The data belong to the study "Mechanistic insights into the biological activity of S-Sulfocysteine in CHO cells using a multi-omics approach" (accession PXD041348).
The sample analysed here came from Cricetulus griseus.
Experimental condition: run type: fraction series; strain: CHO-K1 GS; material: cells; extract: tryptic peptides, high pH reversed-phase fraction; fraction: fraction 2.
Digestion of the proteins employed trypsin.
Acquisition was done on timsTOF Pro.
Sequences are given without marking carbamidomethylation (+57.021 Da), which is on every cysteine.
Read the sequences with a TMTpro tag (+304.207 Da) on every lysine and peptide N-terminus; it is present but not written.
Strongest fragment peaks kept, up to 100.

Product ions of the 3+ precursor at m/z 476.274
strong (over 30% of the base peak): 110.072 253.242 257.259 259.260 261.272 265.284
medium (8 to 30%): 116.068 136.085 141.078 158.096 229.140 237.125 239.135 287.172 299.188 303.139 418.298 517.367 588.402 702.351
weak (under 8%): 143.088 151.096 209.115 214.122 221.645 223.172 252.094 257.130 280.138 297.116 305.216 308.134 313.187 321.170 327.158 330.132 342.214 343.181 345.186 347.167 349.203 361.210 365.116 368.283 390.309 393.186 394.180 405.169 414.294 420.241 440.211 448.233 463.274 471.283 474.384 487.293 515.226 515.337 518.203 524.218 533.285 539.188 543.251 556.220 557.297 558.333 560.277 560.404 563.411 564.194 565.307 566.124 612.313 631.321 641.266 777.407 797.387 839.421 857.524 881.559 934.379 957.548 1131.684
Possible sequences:
- IVAHAANVDGR - almost certain, 99%
Modifications: only the fixed ones
Formula: C55[13C]7H104N18[15N]2O18
Theoretical neutral mass: 1425.8013 Da
Explained intensity: 27%
Cleavages seen: 7 of 10
Observed mass: 1425.800 Da
Identified fragments:
110.072	imm. H
280.138	AHA internal
305.216	cleaved tag
347.167	y3
394.180	HAAN internal
418.298	b1
517.367	b2
543.251	y5-NH3
560.277	y5
560.404	a3
588.402	b3
631.321	y6
702.351	y7
839.421	y8